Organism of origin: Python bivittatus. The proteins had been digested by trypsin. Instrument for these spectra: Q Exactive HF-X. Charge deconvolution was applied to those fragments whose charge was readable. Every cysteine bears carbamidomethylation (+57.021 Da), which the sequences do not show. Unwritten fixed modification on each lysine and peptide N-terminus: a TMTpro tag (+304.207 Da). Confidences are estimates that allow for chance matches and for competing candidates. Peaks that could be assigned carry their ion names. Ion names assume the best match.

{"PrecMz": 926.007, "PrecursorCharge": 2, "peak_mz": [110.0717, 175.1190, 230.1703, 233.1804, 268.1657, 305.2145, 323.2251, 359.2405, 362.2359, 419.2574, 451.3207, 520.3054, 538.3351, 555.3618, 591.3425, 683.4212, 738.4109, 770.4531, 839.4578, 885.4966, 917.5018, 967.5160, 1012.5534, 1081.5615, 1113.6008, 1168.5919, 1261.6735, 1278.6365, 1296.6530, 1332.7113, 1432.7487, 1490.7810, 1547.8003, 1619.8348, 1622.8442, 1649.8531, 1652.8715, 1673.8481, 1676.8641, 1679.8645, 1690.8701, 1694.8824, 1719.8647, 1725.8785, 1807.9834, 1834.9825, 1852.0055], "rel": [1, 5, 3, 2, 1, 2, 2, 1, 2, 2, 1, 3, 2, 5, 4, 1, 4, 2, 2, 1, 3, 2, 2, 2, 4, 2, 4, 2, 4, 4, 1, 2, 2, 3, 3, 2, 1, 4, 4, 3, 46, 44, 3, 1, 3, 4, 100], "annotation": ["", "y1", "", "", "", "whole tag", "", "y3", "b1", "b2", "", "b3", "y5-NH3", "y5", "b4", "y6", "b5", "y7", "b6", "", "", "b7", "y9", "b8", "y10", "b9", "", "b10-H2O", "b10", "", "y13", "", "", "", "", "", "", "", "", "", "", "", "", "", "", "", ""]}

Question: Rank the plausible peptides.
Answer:
  GGTAFTQNSQPVALR	near certain, 99%

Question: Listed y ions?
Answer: y1, y3, y5, y6, y7, y9, y10 and y13.